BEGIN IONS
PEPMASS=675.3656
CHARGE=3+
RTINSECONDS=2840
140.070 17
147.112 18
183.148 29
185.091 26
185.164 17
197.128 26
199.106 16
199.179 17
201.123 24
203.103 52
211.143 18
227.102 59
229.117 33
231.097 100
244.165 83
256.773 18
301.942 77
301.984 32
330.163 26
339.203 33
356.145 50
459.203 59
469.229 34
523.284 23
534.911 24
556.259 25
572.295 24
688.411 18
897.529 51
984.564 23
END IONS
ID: TEVEIPEELSPLQTTLPK [0.90]
Theoretical neutral mass: 2023.0725 Da; Explained intensity: 74%; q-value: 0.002; Order not fixed by the main ion series: T1-E2, P6-L9, P11-L16
Annotated peaks:
m/z 147.112: y1
m/z 183.148: internal IP-CO
m/z 185.091: internal SP
m/z 199.106: internal PE-CO
m/z 201.123: internal LS
m/z 203.103: a2
m/z 211.143: internal IP
m/z 227.102: internal PE
m/z 229.117: internal EV
m/z 231.097: b2
m/z 244.165: y2
m/z 330.163: b3
m/z 339.203: internal PLQ
m/z 356.145: internal PEE
m/z 459.203: b4
m/z 469.229: internal EIPE
m/z 556.259: internal PEELS
m/z 572.295: b5
m/z 897.529: y8
m/z 984.564: y9

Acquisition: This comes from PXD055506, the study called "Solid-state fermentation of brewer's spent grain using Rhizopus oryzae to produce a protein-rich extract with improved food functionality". The study's record names Hordeum vulgare and Rhizopus arrhizus. Sample conditions: treatment: solid-state fermentation with Rhizopus oryzae. Cleavage enzyme: trypsin. MS/MS on Q Exactive HF, fragmentation by HCD.